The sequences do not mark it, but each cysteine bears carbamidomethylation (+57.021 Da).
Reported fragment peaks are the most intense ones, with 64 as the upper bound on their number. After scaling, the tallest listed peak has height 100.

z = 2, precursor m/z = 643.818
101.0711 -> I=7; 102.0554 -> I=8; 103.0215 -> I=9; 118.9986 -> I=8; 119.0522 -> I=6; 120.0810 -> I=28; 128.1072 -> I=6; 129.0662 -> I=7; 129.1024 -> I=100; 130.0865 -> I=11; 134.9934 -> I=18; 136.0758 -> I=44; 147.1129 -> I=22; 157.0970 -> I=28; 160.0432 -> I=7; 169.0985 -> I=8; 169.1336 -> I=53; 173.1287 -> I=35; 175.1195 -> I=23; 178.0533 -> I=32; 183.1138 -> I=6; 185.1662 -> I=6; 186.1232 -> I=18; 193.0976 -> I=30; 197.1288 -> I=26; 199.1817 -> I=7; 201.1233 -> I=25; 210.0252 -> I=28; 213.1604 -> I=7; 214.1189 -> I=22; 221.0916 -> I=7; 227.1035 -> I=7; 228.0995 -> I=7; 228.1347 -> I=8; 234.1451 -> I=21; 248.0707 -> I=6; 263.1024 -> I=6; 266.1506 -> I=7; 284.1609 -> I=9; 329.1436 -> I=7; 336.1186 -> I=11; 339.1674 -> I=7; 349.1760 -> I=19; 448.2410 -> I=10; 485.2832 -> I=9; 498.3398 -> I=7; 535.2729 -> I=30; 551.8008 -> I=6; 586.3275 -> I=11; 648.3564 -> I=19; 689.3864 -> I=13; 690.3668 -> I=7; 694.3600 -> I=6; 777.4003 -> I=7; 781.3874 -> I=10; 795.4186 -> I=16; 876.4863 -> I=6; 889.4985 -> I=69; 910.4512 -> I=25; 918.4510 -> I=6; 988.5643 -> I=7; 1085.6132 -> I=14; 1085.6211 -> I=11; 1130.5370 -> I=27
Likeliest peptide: GVGYDFLSVDSK
How sure: high, 99%
Theoretical neutral mass: 1285.6190 Da | Bonds covered: 10 of 11 | Taxon: Saccharomyces cerevisiae | Neutral mass: 1285.621 Da | Order not fixed by the main ion series: G1-V2
Fragment annotation:
Imm-F 120.0810
a(2) 129.1024
y(1)-NH3 130.0865
Imm-Y 136.0758
y(1) 147.1129
b(2) 157.0970
LS-CO internal 173.1287
LS-H2O internal 183.1138
a(3) 186.1232
GY-CO internal 193.0976
LS internal 201.1233
b(3) 214.1189
GY internal 221.0916
y(2) 234.1451
DF internal 263.1024
GYD internal 336.1186
y(3) 349.1760
y(4) 448.2410
y(5) 535.2729
y(6) 648.3564
y(7) 795.4186
y(8) 910.4512
y(10) 1130.5370

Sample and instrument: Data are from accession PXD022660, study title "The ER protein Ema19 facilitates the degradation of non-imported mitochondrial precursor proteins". Species listed for the study: Chlamydomonas reinhardtii and Saccharomyces cerevisiae. The sample: material: cell lysate; medium: full medium with 2% glucose; extract: GFP-Trap co-immunoprecipitation, on-bead tryptic digest. Proteins were digested with trypsin. Instrument = Q Exactive HF. Processing: isotope clusters collapsed and converted to charge 1; other peaks left as measured.